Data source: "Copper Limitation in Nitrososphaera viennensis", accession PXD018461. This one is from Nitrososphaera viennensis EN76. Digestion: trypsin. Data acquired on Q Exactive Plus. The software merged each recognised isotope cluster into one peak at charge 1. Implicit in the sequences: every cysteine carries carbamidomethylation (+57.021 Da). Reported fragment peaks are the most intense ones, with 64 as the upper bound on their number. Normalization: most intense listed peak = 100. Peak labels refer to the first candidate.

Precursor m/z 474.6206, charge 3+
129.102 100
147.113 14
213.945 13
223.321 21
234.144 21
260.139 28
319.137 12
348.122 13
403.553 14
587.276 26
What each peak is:
  587.276 y5
Candidate peptides: {"KGVVPLLKPDEAR": "60%"}
Precursor neutral mass: 1420.840 Da